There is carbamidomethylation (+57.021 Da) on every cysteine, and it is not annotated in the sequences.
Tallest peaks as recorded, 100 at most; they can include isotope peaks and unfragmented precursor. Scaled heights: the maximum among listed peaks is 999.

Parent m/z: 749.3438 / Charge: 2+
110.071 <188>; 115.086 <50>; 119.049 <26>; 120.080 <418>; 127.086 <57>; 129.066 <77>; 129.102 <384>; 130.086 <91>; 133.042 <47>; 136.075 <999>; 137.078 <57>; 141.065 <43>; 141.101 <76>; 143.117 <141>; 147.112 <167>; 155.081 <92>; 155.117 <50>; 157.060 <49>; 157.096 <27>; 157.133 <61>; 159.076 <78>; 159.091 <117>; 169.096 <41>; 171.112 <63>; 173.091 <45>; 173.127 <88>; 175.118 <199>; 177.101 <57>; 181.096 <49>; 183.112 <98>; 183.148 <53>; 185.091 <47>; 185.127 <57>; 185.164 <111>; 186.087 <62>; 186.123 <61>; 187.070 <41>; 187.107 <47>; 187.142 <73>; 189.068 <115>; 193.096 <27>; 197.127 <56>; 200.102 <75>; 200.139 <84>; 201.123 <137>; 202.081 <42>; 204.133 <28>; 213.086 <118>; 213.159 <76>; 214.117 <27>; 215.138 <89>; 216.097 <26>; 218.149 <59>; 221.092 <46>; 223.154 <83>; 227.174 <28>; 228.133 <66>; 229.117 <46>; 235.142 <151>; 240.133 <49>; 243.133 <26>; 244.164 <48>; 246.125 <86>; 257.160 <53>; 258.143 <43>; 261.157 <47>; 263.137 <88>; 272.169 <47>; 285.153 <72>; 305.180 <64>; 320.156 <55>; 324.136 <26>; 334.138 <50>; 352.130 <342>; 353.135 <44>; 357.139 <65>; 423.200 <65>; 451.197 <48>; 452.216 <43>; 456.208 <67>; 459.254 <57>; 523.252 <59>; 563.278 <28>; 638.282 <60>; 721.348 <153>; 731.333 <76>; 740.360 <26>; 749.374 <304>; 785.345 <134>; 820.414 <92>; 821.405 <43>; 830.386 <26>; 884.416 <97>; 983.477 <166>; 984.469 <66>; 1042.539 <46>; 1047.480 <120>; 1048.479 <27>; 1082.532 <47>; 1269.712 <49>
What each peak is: 147.112 is y1 +K, 218.149 is y2 +A, 305.180 is y3 +S, 452.216 is y4 +M(+15.99), 523.252 is y5 +A, 638.282 is y6 +D, 785.345 is y7 +F, 884.416 is y8 +V, 1047.480 is y9 +Y, 189.068 is b2 +MG, 352.130 is b3 +Y, 451.197 is b4 +V, 129.102 is y1-H2O, 130.086 is y1-NH3, 200.139 is y2-H2O, 201.123 is y2-NH3, 459.254 is y5-CH4SO, 721.348 is y7-CH4SO, 820.414 is y8-CH4SO, 983.477 is y9-CH4SO, 324.136 is a3, 334.138 is internal-FDA, 120.080 is immonium F, 136.075 is immonium Y, 137.078 is immonium Y M+1, 353.135 is b3 M+1, 1048.479 is y9 M+1
Match: MGYVYVFDAM(+15.99)SAK
ID confidence: 99%
Other candidates: none found
Protein: Clathrin heavy chain linker core motif domain-containing protein (PTTT1_LOCUS16091, A0A8J9S407); Position in protein: 264-276; Precursor neutral mass: 1496.673 Da

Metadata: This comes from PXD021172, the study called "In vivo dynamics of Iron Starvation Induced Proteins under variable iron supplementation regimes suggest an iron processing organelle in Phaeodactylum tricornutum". Taxonomy: Phaeodactylum tricornutum. Sample details: material: cells. Cleaved with trypsin. MS used: Q Exactive Plus.